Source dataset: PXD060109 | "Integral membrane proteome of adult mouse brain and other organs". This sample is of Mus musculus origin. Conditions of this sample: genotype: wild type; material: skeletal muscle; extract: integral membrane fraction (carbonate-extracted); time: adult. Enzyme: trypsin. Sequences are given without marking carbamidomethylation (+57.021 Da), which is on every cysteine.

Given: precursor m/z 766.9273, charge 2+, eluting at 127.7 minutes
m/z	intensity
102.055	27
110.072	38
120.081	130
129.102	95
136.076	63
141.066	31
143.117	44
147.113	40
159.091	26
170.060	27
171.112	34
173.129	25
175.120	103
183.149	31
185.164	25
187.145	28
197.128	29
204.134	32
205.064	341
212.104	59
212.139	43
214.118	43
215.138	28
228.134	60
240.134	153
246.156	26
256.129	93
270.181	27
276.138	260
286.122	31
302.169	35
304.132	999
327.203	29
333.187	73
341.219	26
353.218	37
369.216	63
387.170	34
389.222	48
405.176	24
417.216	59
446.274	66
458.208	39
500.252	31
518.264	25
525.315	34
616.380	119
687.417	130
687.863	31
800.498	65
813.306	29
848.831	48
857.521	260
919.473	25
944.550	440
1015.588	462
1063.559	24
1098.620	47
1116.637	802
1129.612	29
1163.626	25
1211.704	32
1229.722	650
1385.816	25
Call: M[Oxidation]GVITASGLAGLLSAR (prob. 99%)
PTMs: oxidation on M1 | Chemical formula: C65H117N19O21S | Monoisotopic mass: 1531.8392 Da | Error: +0.5 ppm | Share of listed intensity explained: 80% | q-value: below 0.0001 | Measured neutral mass: 1531.840 Da | Residues the ladder does not order: G11-L12
Identified fragments:
141.066 b2-CH4SO+
143.117 internal GL-CO
171.112 internal GL
175.120 y1+
187.145 internal IT-CO
197.128 internal IT-H2O
205.064 b2+
215.138 internal IT
240.134 b3-CH4SO+
246.156 y2+
270.181 internal GVI
276.138 a3+
286.122 b3-H2O+
304.132 b3+
333.187 y3+
353.218 b4-CH4SO+
389.222 a4+
417.216 b4+
446.274 y4+
500.252 b5-H2O+
518.264 b5+
616.380 y6+
687.417 y7+
800.498 y8+
857.521 y9+
944.550 y10+
1015.588 y11+
1098.620 y12-H2O+
1116.637 y12+
1211.704 y13-H2O+
1229.722 y13+
1385.816 y15+